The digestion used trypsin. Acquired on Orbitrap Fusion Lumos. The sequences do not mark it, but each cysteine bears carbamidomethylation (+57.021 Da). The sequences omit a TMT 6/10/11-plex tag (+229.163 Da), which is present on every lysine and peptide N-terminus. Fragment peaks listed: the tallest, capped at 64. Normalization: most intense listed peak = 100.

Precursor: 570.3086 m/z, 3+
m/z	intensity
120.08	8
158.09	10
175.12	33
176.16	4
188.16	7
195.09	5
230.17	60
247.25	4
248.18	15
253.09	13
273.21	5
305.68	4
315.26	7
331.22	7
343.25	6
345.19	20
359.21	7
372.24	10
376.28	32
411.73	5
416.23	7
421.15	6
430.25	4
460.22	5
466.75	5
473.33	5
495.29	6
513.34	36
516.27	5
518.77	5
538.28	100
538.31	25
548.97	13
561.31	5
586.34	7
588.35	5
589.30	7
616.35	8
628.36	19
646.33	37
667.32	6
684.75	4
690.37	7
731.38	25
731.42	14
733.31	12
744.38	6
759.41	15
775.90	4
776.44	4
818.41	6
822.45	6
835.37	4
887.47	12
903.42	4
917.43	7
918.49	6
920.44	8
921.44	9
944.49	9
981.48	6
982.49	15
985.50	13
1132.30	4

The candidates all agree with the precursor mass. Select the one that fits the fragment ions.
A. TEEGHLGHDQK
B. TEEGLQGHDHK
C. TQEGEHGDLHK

It is B, TEEGLQGHDHK.

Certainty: very high
Ion assignments: 230.17 -> tag ion; 305.68 -> y3-H2O^2; 331.22 -> b1; 376.28 -> y1; 411.73 -> y5^2; 466.75 -> y6-H2O^2; 513.34 -> y2; 561.31 -> a3; 589.30 -> b3; 628.36 -> y3; 646.33 -> b4; 667.32 -> b10^2; 731.42 -> a5; 759.41 -> b5; 822.45 -> y5; 887.47 -> b6; 944.49 -> b7